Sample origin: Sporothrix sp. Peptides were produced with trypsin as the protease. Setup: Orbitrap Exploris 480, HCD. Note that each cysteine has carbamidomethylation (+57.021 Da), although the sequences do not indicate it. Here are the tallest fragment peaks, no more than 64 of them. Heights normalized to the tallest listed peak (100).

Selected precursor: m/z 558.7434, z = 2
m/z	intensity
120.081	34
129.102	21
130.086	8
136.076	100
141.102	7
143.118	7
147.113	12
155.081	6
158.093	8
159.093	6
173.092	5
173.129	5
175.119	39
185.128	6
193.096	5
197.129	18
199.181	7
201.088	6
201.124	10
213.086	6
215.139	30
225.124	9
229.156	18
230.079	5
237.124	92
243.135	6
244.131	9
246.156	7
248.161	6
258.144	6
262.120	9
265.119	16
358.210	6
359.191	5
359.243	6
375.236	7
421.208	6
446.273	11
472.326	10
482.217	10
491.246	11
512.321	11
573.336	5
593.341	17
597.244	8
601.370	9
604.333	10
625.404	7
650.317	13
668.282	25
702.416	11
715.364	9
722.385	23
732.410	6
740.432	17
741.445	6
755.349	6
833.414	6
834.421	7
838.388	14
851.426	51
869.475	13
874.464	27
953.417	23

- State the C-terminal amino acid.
  Arginine [R].

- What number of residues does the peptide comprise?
  9 amino acid residues.

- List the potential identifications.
  YDGIADCFR
P(correct): 99%
Alternatives: none

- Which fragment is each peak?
    136.076 immonium Y
  175.119 y_1
  120.081 immonium F
  668.282 y_5
  953.417 y_8
  838.388 y_7
  482.217 y_3
  597.244 y_4
  158.093 y_1-NH3

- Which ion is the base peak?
  m/z 136.076 is due to immonium Y, that is, the immonium ion of tyrosine.